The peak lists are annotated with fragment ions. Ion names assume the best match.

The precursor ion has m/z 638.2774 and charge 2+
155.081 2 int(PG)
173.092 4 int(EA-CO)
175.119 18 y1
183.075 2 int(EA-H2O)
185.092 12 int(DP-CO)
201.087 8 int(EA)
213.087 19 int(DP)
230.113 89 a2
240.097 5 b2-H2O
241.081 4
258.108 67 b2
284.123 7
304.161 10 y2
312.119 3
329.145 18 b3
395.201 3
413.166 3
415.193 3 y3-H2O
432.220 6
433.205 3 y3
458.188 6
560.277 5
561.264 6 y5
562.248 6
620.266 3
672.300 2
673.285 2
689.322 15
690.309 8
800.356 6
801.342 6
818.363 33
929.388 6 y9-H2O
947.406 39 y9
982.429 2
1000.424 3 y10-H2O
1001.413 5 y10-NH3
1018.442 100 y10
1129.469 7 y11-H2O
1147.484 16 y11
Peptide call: [Carbamidomethyl]-AEASSDPGAEER (prob. 80%)

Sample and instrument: The sample derives from Homo sapiens. The digest was prepared with trypsin. MS/MS on Q Exactive, fragmentation by HCD.